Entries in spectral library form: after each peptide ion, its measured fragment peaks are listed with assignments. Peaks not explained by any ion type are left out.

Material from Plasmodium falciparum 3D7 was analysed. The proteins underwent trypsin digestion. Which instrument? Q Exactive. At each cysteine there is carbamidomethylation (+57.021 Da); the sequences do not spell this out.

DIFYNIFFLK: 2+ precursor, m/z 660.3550
[
120.08=85 "imm F"
129.10=15 "y1-H2O"
130.09=9 "y1-NH3"
136.08=22 "imm Y"
147.11=15 "y1"
200.14=7 "int. NI-CO"
201.12=100 "a2"
228.13=9 "int. NI"
229.12=23 "b2"
233.16=5 "int. IF-CO"
242.19=2 "y2-H2O"
260.20=10 "y2"
261.16=5 "int. IF"
267.15=3 "int. FF-CO"
278.11=9 "int. YN"
283.14=16 "int. FY-CO"
295.14=5 "int. FF"
311.14=6 "int. FY"
375.20=9 "int. NIF"
391.20=6 "int. YNI"
407.27=11 "y3"
408.23=3 "int. IFF"
425.18=10 "int. FYN"
522.27=3 "int. NIFF"
538.27=5 "int. IFYN"
554.33=10 "y4"
667.41=4 "y5"
781.46=11 "y6"
944.52=10 "y7"
1091.59=7 "y8"
]
Estimated confidence: 0.99

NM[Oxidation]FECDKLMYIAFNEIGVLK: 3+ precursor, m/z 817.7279
[
198.09=22 "b2-CH4SO"
245.06=19 "b2-NH3"
260.20=50 "y2"
262.09=73 "b2"
270.18=13 "int. IGV"
345.16=12 "b3-CH4SO"
357.18=17 "int. NEI"
391.16=18 "int. FNE"
409.16=19 "b3"
416.29=52 "y4"
462.20=15 "int. AFNE"
529.37=36 "y5"
538.20=15 "b4"
658.42=19 "y6"
772.46=40 "y7"
919.53=65 "y8"
990.56=100 "y9"
1054.44=36 "b8"
1103.66=29 "y10"
1185.48=26 "b9"
1266.71=23 "y11"
1397.75=16 "y12"
]
Estimated confidence: 0.99

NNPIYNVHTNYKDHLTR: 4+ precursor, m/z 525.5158
[
175.12=95 "y1"
201.10=19 "a2"
212.07=75 "b2-NH3"
229.09=41 "b2"
276.17=29 "y2"
309.12=21 "b3-NH3"
389.25=43 "y3"
391.20=18 "int. IYN"
641.34=55 "y5"
769.43=25 "y6"
932.50=23 "y7"
1046.54=27 "y8"
1147.59=91 "y9"
1266.64=45 "y10-H2O"
1284.65=90 "y10"
1383.72=18 "y11"
1497.75=22 "y12"
1642.81=25 "y13-H2O"
1660.82=100 "y13"
]
Estimated confidence: 0.99

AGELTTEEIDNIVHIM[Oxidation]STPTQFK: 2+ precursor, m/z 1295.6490
[
187.07=15 "int. GE"
197.13=12 "int. LT-H2O"
215.14=20 "int. LT"
230.12=12 "a3"
243.14=17 "int. EL"
251.15=11 "int. HI"
258.11=61 "b3"
294.18=24 "y2"
300.16=12 "int. GEL"
343.20=12 "a4"
371.20=18 "b4"
422.24=11 "y3"
454.23=17 "b5-H2O"
472.24=13 "b5"
474.24=12 "int. PTQF"
555.28=12 "b6-H2O"
602.34=16 "y5-H2O"
620.35=100 "y5"
684.33=18 "b7-H2O"
702.34=11 "b7"
721.39=15 "y6"
808.43=26 "y7"
813.37=14 "b8-H2O"
831.38=23 "b8"
891.47=42 "y8-CH4SO"
955.46=30 "y8"
1004.55=22 "y9-CH4SO"
1059.50=11 "b10"
1068.55=21 "y9"
1141.61=40 "y10-CH4SO"
1205.61=33 "y10"
1240.69=27 "y11-CH4SO"
1304.68=25 "y11"
1467.82=14 "y13-CH4SO"
1522.76=28 "b14"
1582.84=21 "y14-CH4SO"
1635.84=15 "b15"
1646.85=13 "y14"
1824.97=13 "y16-CH4SO"
]
Estimated confidence: 0.90

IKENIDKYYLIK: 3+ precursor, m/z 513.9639
[
129.10=100 "y1-H2O"
130.09=24 "y1-NH3"
136.08=30 "imm Y"
147.11=30 "y1"
242.19=6 "b2"
260.20=15 "y2"
371.23=2 "b3"
373.28=6 "y3"
440.22=5 "int. YYL"
457.28=2 "a4"
468.24=3 "b4-NH3"
485.27=3 "b4"
536.34=8 "y4"
568.31=2 "int. KYYL"
699.41=7 "y5"
713.38=2 "b6"
827.50=4 "y6"
841.48=2 "b7"
942.53=7 "y7"
1167.60=5 "b9"
1169.65=2 "y9"
1252.69=2 "a10"
1280.69=2 "b10"
1298.70=3 "y10"
1409.77=3 "y11-NH3"
1426.79=7 "y11"
]
Estimated confidence: 0.99

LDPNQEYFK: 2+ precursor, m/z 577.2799
[
84.04=6 "imm E-H2O"
84.08=30 "imm K-NH3"
86.10=100 "imm L/I"
87.06=7 "imm N"
88.04=3 "imm D"
101.07=5 "imm Q"
102.06=4 "imm E"
120.08=42 "imm F"
129.10=32 "y1-H2O"
130.09=19 "y1-NH3"
136.08=18 "imm Y"
147.11=31 "y1"
201.12=33 "a2"
212.10=19 "int. PN"
229.12=18 "b2"
240.10=2 "int. QE-H2O"
243.11=6 "int. NQ"
258.11=3 "int. QE"
294.18=17 "y2"
340.16=13 "int. PNQ"
372.15=7 "int. NQE"
421.17=4 "int. QEY"
457.24=13 "y3"
469.20=13 "int. PNQE"
535.21=3 "int. NQEY"
568.28=3 "b5"
586.29=7 "y4"
632.27=7 "int. PNQEY"
696.33=2 "y5-H2O"
697.32=6 "b6"
714.34=10 "y5"
811.36=6 "y6-NH3"
828.39=28 "y6"
908.41=6 "y7-NH3"
925.44=49 "y7"
1040.46=2 "y8"
]
Estimated confidence: 0.99